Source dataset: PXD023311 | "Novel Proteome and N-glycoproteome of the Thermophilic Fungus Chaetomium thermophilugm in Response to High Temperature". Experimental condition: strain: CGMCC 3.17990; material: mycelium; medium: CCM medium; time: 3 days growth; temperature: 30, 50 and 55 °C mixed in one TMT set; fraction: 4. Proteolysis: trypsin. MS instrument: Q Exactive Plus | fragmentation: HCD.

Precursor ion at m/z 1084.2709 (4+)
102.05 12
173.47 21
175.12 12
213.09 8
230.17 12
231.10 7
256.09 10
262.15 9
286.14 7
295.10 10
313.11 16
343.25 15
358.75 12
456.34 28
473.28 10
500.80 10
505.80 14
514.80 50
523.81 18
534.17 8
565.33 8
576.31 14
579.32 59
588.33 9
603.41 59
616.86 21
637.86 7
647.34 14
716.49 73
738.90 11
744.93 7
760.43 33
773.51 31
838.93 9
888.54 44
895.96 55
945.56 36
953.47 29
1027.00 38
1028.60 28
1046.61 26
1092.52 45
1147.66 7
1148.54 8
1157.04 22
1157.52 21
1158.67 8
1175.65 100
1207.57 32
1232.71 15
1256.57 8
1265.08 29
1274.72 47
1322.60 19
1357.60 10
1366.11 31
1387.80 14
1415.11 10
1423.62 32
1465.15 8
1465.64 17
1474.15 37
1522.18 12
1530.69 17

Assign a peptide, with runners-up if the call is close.
(+229.16)-IIFLGDGTEVLTDSDDTEMFDNAEEDK(+229.16)DLASQVSR
Confidence: 99%
Next best: none in contention

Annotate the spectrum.
b9 at 1175.65 | b4 at 716.49 | b3 at 603.41 | y14 2+ at 895.96 | b10 at 1274.72 | y17 2+ at 1092.52 | b6 at 888.54 | y16 2+ at 1027.00 | y24 2+ at 1474.15 | b7 at 945.56 | y7 at 760.43 | y23 2+ at 1423.62 | y19 2+ at 1207.57 | b5 at 773.51 | y22 2+ at 1366.11 | y20 2+ at 1265.08 | y15 2+ at 953.47 | b8-H2O at 1028.60 | b2 at 456.34 | b8 at 1046.61 | y18 2+ at 1157.04 | y9 2+ at 616.86 | y21 2+ at 1322.60 | y25 2+ at 1530.69 | y24-NH3 2+ at 1465.64 | y9 at 1232.71 | b1 at 343.25 | y5 at 576.31 | y6 at 647.34 | b11 at 1387.80 | cleaved tag at 230.17 | Imm-E at 102.05 | y1 at 175.12 | y25-NH3 2+ at 1522.18 | y11 2+ at 738.90 | y23-NH3 2+ at 1415.11 | y22-NH3 2+ at 1357.60 | y2 at 262.15 | y13 2+ at 838.93 | internal TE-H2O at 213.09 | y18-NH3 2+ at 1148.54 | y20-NH3 2+ at 1256.57 | y24-H2O 2+ at 1465.15 | internal TE at 231.10 | a9 at 1147.66 | internal LGD at 286.14